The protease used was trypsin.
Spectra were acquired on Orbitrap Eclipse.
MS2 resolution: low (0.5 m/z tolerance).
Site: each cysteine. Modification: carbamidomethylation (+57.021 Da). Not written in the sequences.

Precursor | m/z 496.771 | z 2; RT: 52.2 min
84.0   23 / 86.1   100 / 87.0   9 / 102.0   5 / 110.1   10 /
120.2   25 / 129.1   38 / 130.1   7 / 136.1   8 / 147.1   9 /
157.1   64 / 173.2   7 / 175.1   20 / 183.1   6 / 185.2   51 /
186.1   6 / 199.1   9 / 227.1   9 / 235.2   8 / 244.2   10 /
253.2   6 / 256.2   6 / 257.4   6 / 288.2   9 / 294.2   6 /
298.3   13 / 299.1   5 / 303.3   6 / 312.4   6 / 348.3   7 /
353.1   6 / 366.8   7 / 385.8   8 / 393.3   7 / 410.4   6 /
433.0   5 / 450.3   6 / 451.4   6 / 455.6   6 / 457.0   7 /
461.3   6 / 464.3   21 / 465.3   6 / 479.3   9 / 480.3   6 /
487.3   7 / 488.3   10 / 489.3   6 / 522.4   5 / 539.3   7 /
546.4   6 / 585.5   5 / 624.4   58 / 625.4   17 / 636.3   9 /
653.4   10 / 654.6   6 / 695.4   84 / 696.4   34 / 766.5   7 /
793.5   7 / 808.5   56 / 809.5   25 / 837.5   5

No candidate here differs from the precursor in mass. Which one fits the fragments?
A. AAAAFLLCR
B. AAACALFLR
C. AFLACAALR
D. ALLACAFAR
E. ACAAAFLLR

The answer is D. Number of matched b and y ions: 2 for A, 3 for B, 3 for C, 11 for D and 4 for E.

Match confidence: 0.99
Assignments:
86.1	immonium L/I
695.4	y6
157.1	a2 or y1-18
624.4	y5
808.5	y7
185.2	b2
696.4	y6+i
120.2	immonium F
809.5	y7+i
464.3	y4
175.1	y1
625.4	y5+i
298.3	b3
348.3	y6(2+)
393.3	y3
465.3	y4+i
461.3	y8(2+)